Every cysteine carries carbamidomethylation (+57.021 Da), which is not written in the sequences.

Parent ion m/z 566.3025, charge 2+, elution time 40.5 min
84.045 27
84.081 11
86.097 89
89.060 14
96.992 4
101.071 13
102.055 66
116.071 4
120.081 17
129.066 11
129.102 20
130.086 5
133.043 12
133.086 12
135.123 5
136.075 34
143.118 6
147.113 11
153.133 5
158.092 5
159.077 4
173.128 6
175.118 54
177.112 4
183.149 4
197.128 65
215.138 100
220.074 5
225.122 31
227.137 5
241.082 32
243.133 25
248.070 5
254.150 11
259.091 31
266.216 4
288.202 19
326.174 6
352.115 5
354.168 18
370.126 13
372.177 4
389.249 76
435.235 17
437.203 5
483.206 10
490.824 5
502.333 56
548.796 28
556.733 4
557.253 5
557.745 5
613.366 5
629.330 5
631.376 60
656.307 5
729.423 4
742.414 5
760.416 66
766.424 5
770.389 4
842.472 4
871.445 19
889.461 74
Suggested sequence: ELEEEITLR
Match confidence: almost certain
Modifications: none
Intensity explained: 68%
Bonds covered: 7 of 8
Neutral mass: 1130.590 Da
Peak identities: 84.045: E-H2O immonium | 86.097: L/I immonium | 102.055: a(1) | 158.092: y(1)-NH3 | 175.118: y(1) | 215.138: a(2) | 225.122: b(2)-H2O | 241.082: int EE-H2O | 243.133: b(2) | 259.091: int EE | 288.202: y(2) | 354.168: b(3)-H2O | 372.177: b(3) | 389.249: y(3) | 483.206: b(4)-H2O | 502.333: y(4) | 613.366: y(5)-H2O | 631.376: y(5) | 742.414: y(6)-H2O | 760.416: y(6) | 871.445: y(7)-H2O | 889.461: y(7)

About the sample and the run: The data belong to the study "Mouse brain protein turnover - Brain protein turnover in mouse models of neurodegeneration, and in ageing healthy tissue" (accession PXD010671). Sample from Mus musculus. Experimental condition: medium: heavy lysine (13C6-lysine) diet. The proteins underwent trypsin digestion. The measurements used Q Exactive as the mass spectrometer and HCD for fragmentation.